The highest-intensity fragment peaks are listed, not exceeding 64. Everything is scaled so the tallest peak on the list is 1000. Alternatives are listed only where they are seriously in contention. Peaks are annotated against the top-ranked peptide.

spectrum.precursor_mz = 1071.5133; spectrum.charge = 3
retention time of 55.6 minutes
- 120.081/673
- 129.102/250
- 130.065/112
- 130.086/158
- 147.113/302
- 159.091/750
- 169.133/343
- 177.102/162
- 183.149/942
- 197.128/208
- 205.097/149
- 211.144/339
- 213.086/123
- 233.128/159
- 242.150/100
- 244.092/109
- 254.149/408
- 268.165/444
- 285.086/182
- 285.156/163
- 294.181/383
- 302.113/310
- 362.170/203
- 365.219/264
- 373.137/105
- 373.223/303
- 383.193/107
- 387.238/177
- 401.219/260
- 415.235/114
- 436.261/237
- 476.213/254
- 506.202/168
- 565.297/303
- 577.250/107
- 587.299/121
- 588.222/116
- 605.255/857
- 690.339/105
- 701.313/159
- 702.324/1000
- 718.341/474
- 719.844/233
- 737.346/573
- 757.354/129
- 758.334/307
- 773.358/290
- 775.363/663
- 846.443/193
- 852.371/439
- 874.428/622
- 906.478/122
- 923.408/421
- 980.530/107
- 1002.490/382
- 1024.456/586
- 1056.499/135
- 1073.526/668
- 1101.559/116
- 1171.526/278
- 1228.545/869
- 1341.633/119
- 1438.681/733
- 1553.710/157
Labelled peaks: [(147.113, "y1 +K"), (294.181, "y2 +F"), (365.219, "y3 +A"), (362.170, "b3 +AFE[Methyl]"), (476.213, "b4 +N"), (605.255, "b5 +E"), (718.341, "b6 +L"), (775.363, "b7 +G"), (874.428, "b8 +V"), (1002.490, "b9 +Q"), (1073.526, "b10 +A"), (129.102, "y1-H2O"), (130.086, "y1-NH3"), (701.313, "b6-NH3"), (757.354, "b7-H2O"), (758.334, "b7-NH3"), (1056.499, "b10-NH3"), (244.092, "int ADG"), (254.149, "int PVG"), (268.165, "int APV"), (285.156, "int GVQ"), (383.193, "int DPLG"), (415.235, "int PLGF"), (120.081, "F immonium"), (159.091, "W immonium")]
Match: AFE[Methyl]NELGVQAPVGYWDPLGFAADGDVDAFK, unlikely

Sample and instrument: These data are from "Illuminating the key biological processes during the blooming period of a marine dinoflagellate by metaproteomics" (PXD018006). Material from Prorocentrum donghaiense was analysed. Experimental condition: material: cells (field phytoplankton); setting: coastal sea, dinoflagellate bloom area; extract: tryptic peptides, high-pH reversed-phase fraction. The peptides come from proteins digested with trypsin. MS2 spectra: HCD, acquired on Q Exactive HF.